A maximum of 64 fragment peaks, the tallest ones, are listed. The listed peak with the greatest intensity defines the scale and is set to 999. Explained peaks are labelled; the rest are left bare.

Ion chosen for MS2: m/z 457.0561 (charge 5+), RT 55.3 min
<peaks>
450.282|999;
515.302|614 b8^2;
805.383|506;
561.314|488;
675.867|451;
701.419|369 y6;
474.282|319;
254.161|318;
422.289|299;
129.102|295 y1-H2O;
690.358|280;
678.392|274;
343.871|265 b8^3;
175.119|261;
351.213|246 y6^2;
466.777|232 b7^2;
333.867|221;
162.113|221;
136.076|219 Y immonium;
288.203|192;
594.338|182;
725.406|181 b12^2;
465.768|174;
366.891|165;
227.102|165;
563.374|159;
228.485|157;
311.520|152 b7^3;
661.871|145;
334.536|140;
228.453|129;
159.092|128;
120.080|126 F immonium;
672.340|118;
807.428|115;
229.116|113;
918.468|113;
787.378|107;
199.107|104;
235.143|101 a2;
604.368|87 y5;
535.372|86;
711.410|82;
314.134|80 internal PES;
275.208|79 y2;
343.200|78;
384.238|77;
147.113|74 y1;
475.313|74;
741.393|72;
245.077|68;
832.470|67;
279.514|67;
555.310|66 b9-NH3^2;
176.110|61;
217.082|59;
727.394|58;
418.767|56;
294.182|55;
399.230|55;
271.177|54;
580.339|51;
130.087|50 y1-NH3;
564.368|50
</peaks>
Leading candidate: VYFRLPRPPPPEMPESLKK
Estimated probability: 0.90
Elemental formula: C107H169N27O26S
Theoretical neutral mass: 2280.2453 Da
Share of listed intensity explained: 28%
Bonds covered: 7 of 18
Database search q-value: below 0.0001
Species: Homo sapiens
Measured neutral mass: 2280.244 Da
Another precursor seems to contribute: RPPVLDESWIR/3 at m/z 456.59, with 175.119 is y1, 254.161 is b2, 288.203 is y2, 450.282 is b4, 474.282 is y3, 561.314 is y4, 678.392 is b6, 690.358 is y5, 805.383 is y6, 918.468 is y7

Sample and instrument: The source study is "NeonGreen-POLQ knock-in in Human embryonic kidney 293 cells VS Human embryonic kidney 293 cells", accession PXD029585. The origin of the sample is Homo sapiens. Nuclear extracts (5 mg) immunoprecipitated with mNeonGreen-Trap magnetic agarose beads, on-bead trypsin/LysC digestion, C18 StageTip desalting; label-free nanoLC-MS/MS on Orbitrap Exploris 480. Experimental condition: strain: HEK-293T; material: nuclear extract; extract: mNeonGreen-Trap immunoprecipitation. Digestion: trypsin. The instrument was Orbitrap Exploris 480, and the fragmentation method was HCD.